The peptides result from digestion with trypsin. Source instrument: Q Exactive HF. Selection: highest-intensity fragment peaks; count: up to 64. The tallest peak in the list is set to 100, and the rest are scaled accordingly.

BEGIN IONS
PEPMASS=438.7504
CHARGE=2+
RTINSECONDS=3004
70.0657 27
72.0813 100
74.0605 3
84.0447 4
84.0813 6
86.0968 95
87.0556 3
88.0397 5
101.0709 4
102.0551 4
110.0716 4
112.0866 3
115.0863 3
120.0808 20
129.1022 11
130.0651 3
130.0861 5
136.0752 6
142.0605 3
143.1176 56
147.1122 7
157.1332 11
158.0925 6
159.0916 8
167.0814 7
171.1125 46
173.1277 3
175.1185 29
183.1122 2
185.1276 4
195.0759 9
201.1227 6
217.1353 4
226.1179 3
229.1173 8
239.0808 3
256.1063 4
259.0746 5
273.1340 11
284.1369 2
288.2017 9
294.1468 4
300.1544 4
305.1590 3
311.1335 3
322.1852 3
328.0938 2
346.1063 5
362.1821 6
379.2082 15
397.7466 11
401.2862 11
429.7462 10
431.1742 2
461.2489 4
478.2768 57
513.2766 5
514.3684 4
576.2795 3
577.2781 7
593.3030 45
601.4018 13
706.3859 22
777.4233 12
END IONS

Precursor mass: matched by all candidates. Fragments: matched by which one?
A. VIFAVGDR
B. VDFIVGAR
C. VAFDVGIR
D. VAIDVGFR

It is D, VAIDVGFR. Match counts for b and y ions: 2 for A, 2 for B, 5 for C and 8 for D.

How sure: 99%
Ions assigned:
175.1185 y1+
322.1852 y2+
379.2082 y3+
478.2768 y4+
593.3030 y5+
706.3859 y6+
777.4233 y7+
171.1125 b2+
158.0925 y1-NH3+
305.1590 y2-NH3+
362.1821 y3-NH3+
461.2489 y4-NH3+
576.2795 y5-NH3+
143.1176 a2+
429.7462 p-H2O++
157.1332 internal-AI-CO
185.1276 internal-AI
201.1227 internal-ID-CO
229.1173 internal-ID
300.1544 internal-AID
72.0813 imm(V)
86.0968 imm(L/I)
88.0397 imm(D)
112.0866 imm(R-NH3)
120.0808 imm(F)